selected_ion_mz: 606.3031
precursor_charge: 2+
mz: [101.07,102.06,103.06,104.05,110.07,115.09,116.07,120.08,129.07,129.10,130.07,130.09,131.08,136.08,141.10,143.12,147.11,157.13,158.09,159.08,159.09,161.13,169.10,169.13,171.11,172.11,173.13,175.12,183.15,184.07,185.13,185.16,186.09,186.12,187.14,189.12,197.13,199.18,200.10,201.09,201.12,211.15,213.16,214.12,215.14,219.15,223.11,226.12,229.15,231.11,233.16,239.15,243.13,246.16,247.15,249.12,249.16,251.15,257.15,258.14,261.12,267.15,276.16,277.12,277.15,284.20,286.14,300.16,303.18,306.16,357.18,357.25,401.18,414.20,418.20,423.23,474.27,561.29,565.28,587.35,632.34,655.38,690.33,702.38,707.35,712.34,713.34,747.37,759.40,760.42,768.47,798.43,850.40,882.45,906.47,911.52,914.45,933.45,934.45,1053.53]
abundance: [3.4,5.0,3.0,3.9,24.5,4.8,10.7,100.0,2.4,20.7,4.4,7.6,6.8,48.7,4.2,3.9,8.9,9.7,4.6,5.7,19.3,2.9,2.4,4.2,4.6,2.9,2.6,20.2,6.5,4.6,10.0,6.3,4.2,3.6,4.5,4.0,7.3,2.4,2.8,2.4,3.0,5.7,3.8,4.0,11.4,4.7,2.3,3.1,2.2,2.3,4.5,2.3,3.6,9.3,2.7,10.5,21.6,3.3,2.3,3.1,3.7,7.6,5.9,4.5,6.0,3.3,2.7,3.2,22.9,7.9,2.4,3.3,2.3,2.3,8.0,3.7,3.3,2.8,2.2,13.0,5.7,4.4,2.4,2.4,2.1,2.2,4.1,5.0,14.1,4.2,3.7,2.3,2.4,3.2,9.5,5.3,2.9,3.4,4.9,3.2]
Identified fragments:
- y(1), 175.12
- y(4), 474.27
- y(5), 587.35
- y(6), 702.38
- y(7), 759.40
- y(8), 906.47
- y(9), 1053.53
- b(2), 159.08
- y(1)-NH3, 158.09
- a(2), 131.08
- internal-LAV, 284.20
- internal-GDL, 286.14
- internal-DLA, 300.16
- internal-GDLA, 357.18
- immonium E, 102.06
- immonium F, 120.08
Peptide call: SAFFGDLAVER, probability 99%
Modified residues: none
Intensity explained: 28%
Bonds covered: 7 of 10
Species: Neurospora crassa
Measured neutral mass: 1210.592 Da

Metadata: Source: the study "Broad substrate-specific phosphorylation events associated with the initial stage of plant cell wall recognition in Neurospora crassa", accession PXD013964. The sample originates from Neurospora crassa. Recorded for this sample: strain: FGSC 2489; genotype: wild type; medium: Vogel's salts, pre-grown on 2% sucrose; treatment: D-galacturonic acid + L-rhamnose; dose: 1 mM each; time: 2 minute. enzyme=trypsin. The instrument used was Q Exactive.